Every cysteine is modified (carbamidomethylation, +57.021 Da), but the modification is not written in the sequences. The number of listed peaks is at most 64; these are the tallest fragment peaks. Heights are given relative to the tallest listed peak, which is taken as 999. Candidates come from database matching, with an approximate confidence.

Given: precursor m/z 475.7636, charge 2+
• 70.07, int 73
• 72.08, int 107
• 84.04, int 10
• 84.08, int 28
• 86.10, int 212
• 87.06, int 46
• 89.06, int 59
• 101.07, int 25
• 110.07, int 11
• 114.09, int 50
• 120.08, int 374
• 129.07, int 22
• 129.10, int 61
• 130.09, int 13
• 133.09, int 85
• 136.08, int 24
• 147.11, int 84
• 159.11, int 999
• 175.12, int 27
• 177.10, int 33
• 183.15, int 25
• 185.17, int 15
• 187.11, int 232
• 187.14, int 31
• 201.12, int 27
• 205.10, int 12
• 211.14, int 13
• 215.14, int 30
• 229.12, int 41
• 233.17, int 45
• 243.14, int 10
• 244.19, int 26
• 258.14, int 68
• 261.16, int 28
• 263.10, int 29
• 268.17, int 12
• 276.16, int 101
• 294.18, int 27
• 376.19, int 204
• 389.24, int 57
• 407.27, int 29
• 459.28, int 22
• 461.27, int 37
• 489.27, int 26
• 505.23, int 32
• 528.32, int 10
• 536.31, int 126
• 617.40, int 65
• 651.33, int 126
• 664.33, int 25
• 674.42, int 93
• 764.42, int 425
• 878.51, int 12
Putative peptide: SVLDFIEK
Estimated confidence: 0.99
PTMs: none
Calculated mass: 949.5120 Da
Mass error: +0.6 ppm
Bonds covered: 6 of 7
Observed mass: 949.513 Da
Peak labels:
159.11  a2
764.42  y6
120.08  imm. F
187.11  b2
86.10  imm. L/I
376.19  int LDF
536.31  y4
651.33  y5
72.08  imm. V
276.16  y2
147.11  y1
258.14  y2-H2O
129.10  y1-H2O
389.24  y3
233.17  int FI-CO
229.12  int LD
505.23  int DFIE
215.14  int IE-CO
263.10  int DF
261.16  int FI
84.08  imm. K-NH3
201.12  int LD-CO
489.27  int LDFI
130.09  y1-NH3
84.04  imm. E-H2O
243.14  int IE

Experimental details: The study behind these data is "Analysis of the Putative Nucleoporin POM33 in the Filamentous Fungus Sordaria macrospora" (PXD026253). Sample species: Sordaria macrospora. The proteins underwent trypsin digestion. The instrument used was Q Exactive HF. Peaks come from MaxQuant's processed lists, in which most multiply charged fragments are given as 1+.